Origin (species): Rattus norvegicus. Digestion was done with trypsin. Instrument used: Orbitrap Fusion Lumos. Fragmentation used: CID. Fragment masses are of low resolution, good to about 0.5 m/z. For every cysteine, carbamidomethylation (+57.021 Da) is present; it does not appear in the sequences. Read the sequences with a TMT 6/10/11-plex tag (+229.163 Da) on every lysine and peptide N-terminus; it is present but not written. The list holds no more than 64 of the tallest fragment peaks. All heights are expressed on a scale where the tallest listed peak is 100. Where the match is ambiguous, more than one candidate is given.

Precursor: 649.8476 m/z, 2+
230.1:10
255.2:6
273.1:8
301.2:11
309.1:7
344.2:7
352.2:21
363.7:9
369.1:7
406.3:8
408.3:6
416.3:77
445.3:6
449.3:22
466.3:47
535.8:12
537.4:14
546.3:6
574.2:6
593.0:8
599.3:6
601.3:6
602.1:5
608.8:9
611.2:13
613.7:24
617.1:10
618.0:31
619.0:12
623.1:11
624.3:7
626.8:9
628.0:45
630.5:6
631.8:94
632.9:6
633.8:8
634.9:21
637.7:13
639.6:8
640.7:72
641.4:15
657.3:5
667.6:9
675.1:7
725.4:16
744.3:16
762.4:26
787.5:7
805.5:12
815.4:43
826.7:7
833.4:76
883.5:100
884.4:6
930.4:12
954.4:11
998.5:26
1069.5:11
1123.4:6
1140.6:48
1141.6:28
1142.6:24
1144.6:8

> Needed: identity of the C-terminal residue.
Residue: arginine (R).

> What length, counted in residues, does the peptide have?
The peptide is 11 residues long.

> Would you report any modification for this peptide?
No, nothing to report.

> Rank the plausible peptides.
ADGTTSAPPPR (confident, 99%)

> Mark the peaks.
255.2: y2-NH3
273.1: a1
301.2: b1
352.2: y3-NH3
363.7: y7²⁺
369.1: y3
416.3: b2
445.3: a3
449.3: y4-NH3
466.3: y4
537.4: y5
546.3: a4
574.2: b4
640.7: precursor-H2O²⁺
657.3: b5-H2O
725.4: y7
744.3: b6-H2O
762.4: b6
815.4: b7-H2O
833.4: b7
883.5: y9
884.4: y9 iso1
930.4: b8
998.5: y10

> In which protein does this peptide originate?
E3 ubiquitin-protein ligase HUWE1 (Huwe1, P51593), residues 783 to 793; number of other genes with the same peptide: 1.

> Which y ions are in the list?
y3, y4, y5, y7, y9 and y10.

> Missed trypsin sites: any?
None.

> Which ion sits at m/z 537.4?
You are looking at y5 at m/z 537.4, which corresponds to the last 5 residues (APPPR), charge 1+.